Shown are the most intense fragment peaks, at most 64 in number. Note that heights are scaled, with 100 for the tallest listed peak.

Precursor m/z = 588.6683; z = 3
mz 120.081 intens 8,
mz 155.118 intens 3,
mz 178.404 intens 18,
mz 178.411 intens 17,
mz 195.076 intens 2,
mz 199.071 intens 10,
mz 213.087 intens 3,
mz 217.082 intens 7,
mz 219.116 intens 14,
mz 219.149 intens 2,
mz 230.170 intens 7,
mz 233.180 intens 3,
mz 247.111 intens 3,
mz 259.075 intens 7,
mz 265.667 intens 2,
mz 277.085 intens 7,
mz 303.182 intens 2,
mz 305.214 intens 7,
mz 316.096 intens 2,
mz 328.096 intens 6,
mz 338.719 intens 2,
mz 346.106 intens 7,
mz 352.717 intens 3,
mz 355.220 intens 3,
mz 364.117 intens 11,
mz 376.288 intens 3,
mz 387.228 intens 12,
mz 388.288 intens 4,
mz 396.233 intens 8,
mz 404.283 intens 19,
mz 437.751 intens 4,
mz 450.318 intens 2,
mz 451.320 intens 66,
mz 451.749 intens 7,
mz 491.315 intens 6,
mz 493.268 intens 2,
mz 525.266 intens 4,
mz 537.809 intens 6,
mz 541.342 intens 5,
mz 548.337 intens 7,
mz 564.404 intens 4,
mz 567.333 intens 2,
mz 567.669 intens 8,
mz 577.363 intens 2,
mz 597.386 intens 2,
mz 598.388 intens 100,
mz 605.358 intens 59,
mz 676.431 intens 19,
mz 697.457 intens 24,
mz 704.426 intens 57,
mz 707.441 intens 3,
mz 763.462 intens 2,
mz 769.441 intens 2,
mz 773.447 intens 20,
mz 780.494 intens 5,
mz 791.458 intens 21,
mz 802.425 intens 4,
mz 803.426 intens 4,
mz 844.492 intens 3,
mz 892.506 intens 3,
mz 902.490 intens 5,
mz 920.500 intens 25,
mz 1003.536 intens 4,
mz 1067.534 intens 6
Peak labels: 451.320 y1, 598.388 y2, 697.457 y3, 844.492 y4, 404.283 b1, 491.315 b2, 548.337 b3, 605.358 b4, 704.426 b5, 791.458 b6, 920.500 b7, 1067.534 b8, 780.494 y4-CH4SO, 773.447 b6-H2O, 902.490 b7-H2O, 1003.536 b8-CH4SO, 376.288 a1, 577.363 a4, 676.431 a5, 763.462 a6, 892.506 a7, 567.333 parent-CH4SO³⁺, 199.071 int. SE-H2O, 217.082 int. SE, 219.116 int. M[+15.9949]V-CO, 247.111 int. M[+15.9949]V, 259.075 int. EM[+15.9949]-H2O, 277.085 int. EM[+15.9949], 346.106 int. SEM[+15.9949]-H2O, 364.117 int. SEM[+15.9949], 120.081 F immonium, 305.214 cleaved tag
Possible sequences: {"[+304.2071]-VSGGVSEM[+15.9949]VFK[+304.2071]": "99%"}
PTMs: a TMTpro tag on the N-terminus, oxidation on M8 and a TMTpro tag on K11; Calculated monoisotopic mass: 1762.9785 Da; Precursor error: +2.6 ppm; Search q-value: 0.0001; From protein: Receptor-type tyrosine-protein phosphatase zeta (PTPRZ1, P23471); Residues: 112-122; Measured neutral mass: 1762.983 Da; Order not shown by the fragments: none

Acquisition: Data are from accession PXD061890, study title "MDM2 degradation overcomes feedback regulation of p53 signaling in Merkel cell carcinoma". The material is from Homo sapiens. The proteins were cleaved with trypsin. Mass spectrometer: Orbitrap Fusion Lumos. Fragmentation method: HCD.